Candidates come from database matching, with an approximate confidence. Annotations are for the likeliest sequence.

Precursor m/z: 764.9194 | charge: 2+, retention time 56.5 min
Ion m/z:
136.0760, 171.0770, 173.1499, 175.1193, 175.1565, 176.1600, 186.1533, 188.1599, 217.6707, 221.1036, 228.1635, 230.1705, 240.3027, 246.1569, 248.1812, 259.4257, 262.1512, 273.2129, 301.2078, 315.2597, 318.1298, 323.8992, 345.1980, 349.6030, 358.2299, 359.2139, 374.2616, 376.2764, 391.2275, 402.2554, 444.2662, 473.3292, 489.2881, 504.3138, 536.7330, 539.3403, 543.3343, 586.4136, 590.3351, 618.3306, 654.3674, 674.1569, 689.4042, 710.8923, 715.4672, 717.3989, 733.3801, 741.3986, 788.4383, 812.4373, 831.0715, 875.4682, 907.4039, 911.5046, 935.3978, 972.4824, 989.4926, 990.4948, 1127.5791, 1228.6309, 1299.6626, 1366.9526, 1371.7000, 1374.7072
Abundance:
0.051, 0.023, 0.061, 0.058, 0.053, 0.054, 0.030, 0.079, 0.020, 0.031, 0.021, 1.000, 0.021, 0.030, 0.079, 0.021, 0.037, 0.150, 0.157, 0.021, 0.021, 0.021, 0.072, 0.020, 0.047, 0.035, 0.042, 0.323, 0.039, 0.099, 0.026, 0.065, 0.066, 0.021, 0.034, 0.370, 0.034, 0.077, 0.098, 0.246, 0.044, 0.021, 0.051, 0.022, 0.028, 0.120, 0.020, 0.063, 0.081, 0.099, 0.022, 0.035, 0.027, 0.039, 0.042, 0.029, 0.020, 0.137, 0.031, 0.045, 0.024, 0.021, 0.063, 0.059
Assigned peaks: y1 +K(+229.16) (376.2764) | y2 +Y (539.3403) | y3 +D (654.3674) | y4 +S (741.3986) | y5 +A (812.4373) | y6 +V (911.5046) | y8 +SE (1127.5791) | y9 +T (1228.6309) | b1 +(+229.16)-A (301.2078) | b2 +T (402.2554) | b3 +S (489.2881) | b4 +E (618.3306) | b5 +V (717.3989) | b6 +A (788.4383) | b7 +S (875.4682) | b8 +D (990.4948) | b8-H2O (972.4824) | a1 (273.2129) | a2 (374.2616) | a4 (590.3351) | a5 (689.4042) | int. TSE (318.1298) | Y immonium (136.0760) | whole tag (230.1705)
Sequence: (+229.16)-ATSEVASDYK(+229.16), high
PTMs: a TMT 6/10/11-plex tag on the N-terminus and a TMT 6/10/11-plex tag on K10 | Molecular formula: C61[13C]8H111N13[15N]2O23 | Theoretical neutral mass: 1527.8186 Da | Precursor mass error: +3.7 ppm | Matched intensity: 69% | Bond coverage: 9 of 9 | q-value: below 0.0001 | Protein: Spectrin beta chain (Sptbn4, Q8VIE5) | Observed mass: 1527.824 Da

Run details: The sample derives from Mus musculus. Recorded for this sample: material: spinal cord, Triton X-100 insoluble fraction; extract: 0.5% Triton X-100 insoluble fraction. The enzyme used for digestion was trypsin. The mass spectrometer was Orbitrap Fusion Lumos.